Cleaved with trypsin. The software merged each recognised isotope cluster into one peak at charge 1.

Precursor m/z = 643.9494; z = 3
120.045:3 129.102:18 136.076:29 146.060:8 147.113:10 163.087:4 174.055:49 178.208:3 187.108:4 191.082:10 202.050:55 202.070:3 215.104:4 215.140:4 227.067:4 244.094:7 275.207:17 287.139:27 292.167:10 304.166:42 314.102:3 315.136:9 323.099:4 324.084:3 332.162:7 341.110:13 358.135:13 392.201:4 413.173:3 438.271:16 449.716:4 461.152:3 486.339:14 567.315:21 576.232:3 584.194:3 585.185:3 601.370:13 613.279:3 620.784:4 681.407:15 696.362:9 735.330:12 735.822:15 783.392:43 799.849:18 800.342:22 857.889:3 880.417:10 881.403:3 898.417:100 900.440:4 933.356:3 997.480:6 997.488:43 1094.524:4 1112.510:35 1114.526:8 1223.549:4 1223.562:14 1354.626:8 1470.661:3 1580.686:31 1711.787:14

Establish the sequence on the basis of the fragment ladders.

The precursor appears at m/z 643.9494 with charge 3+; its neutral mass is 1928.826 Da.

y series, reading in from the C-terminus, initial value water plus a proton (19.018):
y1 147.113: +128.095 = K
y2 275.207: +128.094 = K
y3 438.271: +163.064 = Y
y4 567.315: +129.044 = E
y5 696.362: +129.047 = E
y6 783.392: +87.030 = S
y7 898.417: +115.025 = D
y8 997.480: +99.063 = V
y9 1112.510: +115.030 = D
y11 1354.626: +242.116 = a gap, perhaps E + L/I, or N + Q
y ion 1711.787: +357.161 = unidentified residues
How far from the last y ion to MH+? 218.05 = unidentified residues

b ions in order from the N-terminus, measured from a proton (1.007):
b ion 332.162: +331.155 = unidentified residues
b ion 576.232: +244.070 = a gap, perhaps D + E, or M(+15.99) + P
b ion 933.356: +357.124 = unidentified residues

The complement of y 1711.787 lies 113.11 from b 332.162: L/I

Result: <gap 218.05>L<gap 244.070><gap 242.116>DVDSEEYKK, incomplete where a mass is shown. L = Leu or Ile.

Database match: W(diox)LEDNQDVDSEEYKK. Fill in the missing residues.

W(diox) weighs 218.069, for the gap of 218.05.
ED weighs 244.070, for the gap of 244.070.
NQ weighs 242.102, for the gap of 242.116.
Total: 1928.828 Da calculated, 1928.826 Da from the precursor.

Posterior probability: 90%
Peak annotations: {"147.11": "y1+", "275.21": "y2+", "438.27": "y3+", "567.32": "y4+", "696.36": "y5+", "783.39": "y6+", "392.20": "y6++", "898.42": "y7+", "449.72": "y7++", "997.48": "y8+", "1112.51": "y9+", "620.78": "y10++", "1354.63": "y11+", "735.33": "y12++", "799.85": "y13++", "1711.79": "y14+", "332.16": "b2+", "576.23": "b4+", "933.36": "b7+", "129.10": "y1-H2O+", "880.42": "y7-H2O+", "881.40": "y7-NH3+", "1223.55": "y10-NH3+", "1580.69": "y13-H2O+", "191.08": "a1+", "304.17": "a2+", "187.11": "DV-CO internal", "215.10": "DV internal", "244.09": "QD internal", "292.17": "YK internal", "358.14": "DNQ internal", "461.15": "DSEE internal", "136.08": "imm. Y"}